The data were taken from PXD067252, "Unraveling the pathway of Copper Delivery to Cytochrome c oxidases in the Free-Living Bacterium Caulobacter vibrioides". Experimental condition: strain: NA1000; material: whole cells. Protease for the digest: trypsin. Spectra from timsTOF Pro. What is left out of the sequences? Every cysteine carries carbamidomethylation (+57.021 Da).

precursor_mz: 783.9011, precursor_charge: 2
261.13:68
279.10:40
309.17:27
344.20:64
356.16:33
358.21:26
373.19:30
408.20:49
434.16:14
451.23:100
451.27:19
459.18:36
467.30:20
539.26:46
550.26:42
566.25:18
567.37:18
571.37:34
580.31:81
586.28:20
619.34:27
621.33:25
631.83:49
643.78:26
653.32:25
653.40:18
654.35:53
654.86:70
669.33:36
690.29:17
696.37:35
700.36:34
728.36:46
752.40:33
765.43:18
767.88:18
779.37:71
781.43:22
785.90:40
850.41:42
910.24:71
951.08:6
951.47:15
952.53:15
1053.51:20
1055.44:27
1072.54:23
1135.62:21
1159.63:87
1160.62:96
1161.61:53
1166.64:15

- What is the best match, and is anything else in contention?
  IM(ox)FPLVANVDEFR, probability 99%

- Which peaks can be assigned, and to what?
  451.23 → y3
566.25 → y4
779.37 → y6
850.41 → y7
1159.63 → y10
580.31 → y10++
261.13 → b2
408.20 → b3
344.20 → b3-CH4SO
653.40 → b6-CH4SO
358.21 → internal FPL